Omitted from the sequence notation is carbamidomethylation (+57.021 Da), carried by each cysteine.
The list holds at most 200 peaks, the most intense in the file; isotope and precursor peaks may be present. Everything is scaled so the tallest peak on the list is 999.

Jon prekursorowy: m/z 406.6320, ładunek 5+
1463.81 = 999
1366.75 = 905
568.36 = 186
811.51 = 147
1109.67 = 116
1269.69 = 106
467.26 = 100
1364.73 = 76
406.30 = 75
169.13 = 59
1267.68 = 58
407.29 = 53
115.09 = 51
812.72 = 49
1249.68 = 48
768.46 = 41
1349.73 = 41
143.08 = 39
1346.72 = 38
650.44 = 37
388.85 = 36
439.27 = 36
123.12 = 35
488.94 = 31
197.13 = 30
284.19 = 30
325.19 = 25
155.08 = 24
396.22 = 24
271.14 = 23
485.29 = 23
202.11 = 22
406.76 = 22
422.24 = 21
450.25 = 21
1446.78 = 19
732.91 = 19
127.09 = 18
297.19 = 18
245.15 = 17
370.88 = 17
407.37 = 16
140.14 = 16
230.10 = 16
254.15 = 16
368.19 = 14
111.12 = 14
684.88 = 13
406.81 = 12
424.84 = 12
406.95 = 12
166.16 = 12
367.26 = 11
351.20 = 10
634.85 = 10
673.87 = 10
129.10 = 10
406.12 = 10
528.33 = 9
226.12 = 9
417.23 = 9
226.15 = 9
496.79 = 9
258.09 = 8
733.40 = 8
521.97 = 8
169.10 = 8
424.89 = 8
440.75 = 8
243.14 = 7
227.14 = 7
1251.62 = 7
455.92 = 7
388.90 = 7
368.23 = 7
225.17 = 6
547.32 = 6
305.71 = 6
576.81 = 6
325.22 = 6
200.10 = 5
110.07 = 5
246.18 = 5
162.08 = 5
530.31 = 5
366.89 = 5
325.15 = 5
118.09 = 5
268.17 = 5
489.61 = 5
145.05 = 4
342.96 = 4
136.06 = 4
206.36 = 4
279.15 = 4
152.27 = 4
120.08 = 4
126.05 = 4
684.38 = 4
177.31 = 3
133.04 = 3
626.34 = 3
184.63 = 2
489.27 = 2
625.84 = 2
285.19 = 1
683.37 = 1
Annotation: 118.09: y1, 246.18: y2, 197.13: y3^2+, 530.31: y4, 1109.67: y9, 1269.69: y10, 1366.75: y11, 1463.81: y12, 143.08: b2, 271.14: b4, 368.19: b5, 467.26: b6, 1349.73: y11-NH3, 1446.78: y12-NH3, 115.09: a2, 243.14: a4, 439.27: a6, 127.09: GP-CO internal, 155.08: GP internal, 200.10: AAG internal, 226.12: AGP internal, 230.10: PC-CO internal, 254.15: GPV internal, 258.09: PC internal, 325.19: AGPV internal, 110.07: immonium H, 120.08: immonium F, 133.04: immonium C(cam)
Best hit: AAAGPVVPPCPGRIRHFKV, almost certain
Elemental formula: C92H149N29O21S; Calculated mass: 2028.1204 Da; Mass error: +1.6 ppm; Explained intensity: 63%; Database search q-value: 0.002; Taxon: Homo sapiens; Order taken from the database: A3-G4, P11-R15

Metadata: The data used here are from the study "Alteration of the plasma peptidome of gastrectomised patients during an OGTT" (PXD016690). The material is from Homo sapiens. Recorded for this sample: material: blood plasma; extract: acetonitrile precipitation and HLB solid-phase extraction (peptides). Prep note: protease digestion skipped. Run on Q Exactive.